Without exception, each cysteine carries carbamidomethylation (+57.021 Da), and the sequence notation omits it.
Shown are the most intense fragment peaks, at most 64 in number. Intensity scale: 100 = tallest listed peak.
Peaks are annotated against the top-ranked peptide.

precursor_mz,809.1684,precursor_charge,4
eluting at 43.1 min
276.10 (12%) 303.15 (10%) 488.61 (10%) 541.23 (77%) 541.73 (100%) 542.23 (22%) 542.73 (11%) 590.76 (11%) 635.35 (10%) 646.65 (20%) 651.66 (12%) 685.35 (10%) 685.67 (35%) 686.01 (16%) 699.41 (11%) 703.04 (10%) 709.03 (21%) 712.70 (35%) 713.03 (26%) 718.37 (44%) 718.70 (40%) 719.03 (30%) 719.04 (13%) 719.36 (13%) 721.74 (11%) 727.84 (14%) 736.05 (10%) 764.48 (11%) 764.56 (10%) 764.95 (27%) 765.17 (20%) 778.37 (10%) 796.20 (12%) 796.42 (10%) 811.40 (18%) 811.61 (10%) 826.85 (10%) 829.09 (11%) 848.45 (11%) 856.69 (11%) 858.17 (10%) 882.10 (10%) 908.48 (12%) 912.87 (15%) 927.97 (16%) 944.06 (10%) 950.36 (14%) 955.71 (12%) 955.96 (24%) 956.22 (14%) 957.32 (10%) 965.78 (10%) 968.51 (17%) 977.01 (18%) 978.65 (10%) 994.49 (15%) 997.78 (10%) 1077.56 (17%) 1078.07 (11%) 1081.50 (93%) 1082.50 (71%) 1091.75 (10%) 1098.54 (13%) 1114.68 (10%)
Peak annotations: 303.15 is y2, 1081.50 is y9, 541.73 is y9^2, 276.10 is b2, 956.22 is b8, 727.84 is b13^2, 778.37 is b14^2, 977.01 is b18^2, 685.67 is b19^3, 718.37 is b20^3, 957.32 is b8 iso1, 1082.50 is y9 iso1
Potential peptides:
1) M(ox)KETAESYLGKTVTKAVVTVPAYFNDAQR: 0.90
Elemental formula: C143H229N37O46S
Calculated mass: 3232.6438 Da
Precursor mass error: +0.2 ppm
Matched intensity: 34%
Cleavages seen: 8 of 28
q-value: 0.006
Protein match: Heat shock protein 70 (Q6WGI4)
Measured neutral mass: 3232.644 Da
Residues the ladder does not order: M1-K2, E3-Y8, L9-V13, K15-V18, P21-A27, Q28-R29

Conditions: The sample analysed here came from Euglena gracilis. Experimental condition: strain: NIES-48; material: cells; treatment: aerobic; medium: nitrogen-free modified Cramer-Myers medium pH 3.5; extract: K-epsilon-GG ubiquitin remnant peptide enrichment; method: timsTOF HT, 60 min gradient, DDA. Digest: trypsin. Fragment m/z values are accurate only to about 0.5.